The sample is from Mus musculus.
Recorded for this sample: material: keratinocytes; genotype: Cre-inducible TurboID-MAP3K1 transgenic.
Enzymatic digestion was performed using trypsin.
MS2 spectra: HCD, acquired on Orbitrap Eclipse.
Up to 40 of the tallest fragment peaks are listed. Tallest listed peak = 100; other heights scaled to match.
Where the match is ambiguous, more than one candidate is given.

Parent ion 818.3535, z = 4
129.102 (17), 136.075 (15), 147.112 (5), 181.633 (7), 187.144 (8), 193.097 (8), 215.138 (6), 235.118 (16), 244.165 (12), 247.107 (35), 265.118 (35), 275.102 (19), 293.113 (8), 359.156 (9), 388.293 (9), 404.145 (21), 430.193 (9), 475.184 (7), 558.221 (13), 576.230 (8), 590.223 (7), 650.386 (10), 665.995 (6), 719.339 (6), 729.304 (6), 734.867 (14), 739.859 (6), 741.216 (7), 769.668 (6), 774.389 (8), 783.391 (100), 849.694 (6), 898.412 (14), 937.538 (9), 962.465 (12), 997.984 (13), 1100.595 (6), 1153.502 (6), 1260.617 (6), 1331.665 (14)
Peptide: EYEATLEEC(cam)C(triox)AKDDPHAC(cam)YSTVFDKLK [fairly confident, 90%]
Monoisotopic mass: 3269.3839 Da
Explained intensity: 76%
Protein's organism: Bos taurus
Observed mass: 3269.385 Da
Order not fixed by the main ion series: E1-Y2, E3-E8, C9-C10, S20-V22, F23-D24, K25-L26
Ions assigned:
129.102  y(1)-H2O+
136.075  imm. Y
147.112  y(1)+
187.144  int. TL-CO
215.138  int. TL
235.118  int. PH
265.118  a(2)+
275.102  b(2)-H2O+
293.113  b(2)+
359.156  int. KDD
388.293  y(3)+
404.145  b(3)-H2O+
430.193  int. AKDD
475.184  b(4)-H2O+
576.230  b(5)-H2O+
650.386  y(5)+
734.867  y(12)++
774.389  y(13)-H2O++
783.391  y(13)++
898.412  y(15)++
937.538  y(8)+
962.465  y(16)++
997.984  y(17)++
1100.595  y(9)+
1153.502  y(19)++
1260.617  y(10)+
1331.665  y(11)+